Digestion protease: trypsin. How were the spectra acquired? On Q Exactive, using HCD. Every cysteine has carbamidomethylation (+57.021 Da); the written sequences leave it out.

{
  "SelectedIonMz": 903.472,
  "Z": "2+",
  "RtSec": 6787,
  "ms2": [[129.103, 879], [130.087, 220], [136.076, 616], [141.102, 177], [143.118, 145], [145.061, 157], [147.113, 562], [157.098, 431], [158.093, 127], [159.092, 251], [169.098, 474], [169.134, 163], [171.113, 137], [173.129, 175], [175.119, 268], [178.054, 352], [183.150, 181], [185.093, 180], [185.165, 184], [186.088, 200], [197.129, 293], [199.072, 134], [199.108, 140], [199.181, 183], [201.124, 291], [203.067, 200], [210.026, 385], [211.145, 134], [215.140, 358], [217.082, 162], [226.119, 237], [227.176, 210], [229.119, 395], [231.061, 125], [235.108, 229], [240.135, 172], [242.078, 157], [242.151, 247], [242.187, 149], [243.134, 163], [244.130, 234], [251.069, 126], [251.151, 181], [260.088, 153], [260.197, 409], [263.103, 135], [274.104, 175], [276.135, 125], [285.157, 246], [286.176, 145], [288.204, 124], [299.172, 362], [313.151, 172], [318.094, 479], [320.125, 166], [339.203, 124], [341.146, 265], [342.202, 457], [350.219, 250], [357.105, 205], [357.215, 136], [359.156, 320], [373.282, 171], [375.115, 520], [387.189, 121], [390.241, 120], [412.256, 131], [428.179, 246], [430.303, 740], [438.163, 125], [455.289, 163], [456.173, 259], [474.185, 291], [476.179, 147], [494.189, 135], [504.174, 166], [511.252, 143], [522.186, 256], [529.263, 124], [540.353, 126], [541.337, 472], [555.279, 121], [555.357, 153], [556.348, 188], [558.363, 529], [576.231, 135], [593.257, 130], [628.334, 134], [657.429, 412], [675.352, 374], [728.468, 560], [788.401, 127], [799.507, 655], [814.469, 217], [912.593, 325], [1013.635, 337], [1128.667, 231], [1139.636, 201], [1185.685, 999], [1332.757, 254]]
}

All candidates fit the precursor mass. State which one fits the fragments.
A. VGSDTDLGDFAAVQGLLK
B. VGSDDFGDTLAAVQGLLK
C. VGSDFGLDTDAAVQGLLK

Best fit: B

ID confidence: 99%
Identified fragments: 129.103 a2 | 130.087 y1-NH3 | 147.113 y1 | 157.098 b2 | 226.119 b3-H2O | 242.078 internal GSD-H2O | 242.151 internal AAV | 242.187 y2-H2O | 244.130 b3 | 260.088 internal GSD | 260.197 y2 | 274.104 internal GDT | 285.157 internal VQG | 286.176 internal TLA | 299.172 internal AVQ | 318.094 internal SDD | 320.125 internal DFG | 341.146 b4-H2O | 357.215 internal TLAA | 359.156 b4 | 373.282 y3 | 375.115 internal GSDD | 387.189 internal GDTL | 412.256 internal QGLL | 430.303 y4 | 456.173 b5-H2O | 474.185 b5 | 541.337 y5-NH3 | 558.363 y5 | 657.429 y6 | 728.468 y7 | 799.507 y8 | 912.593 y9 | 1013.635 y10 | 1128.667 y11 | 1185.685 y12 | 1332.757 y13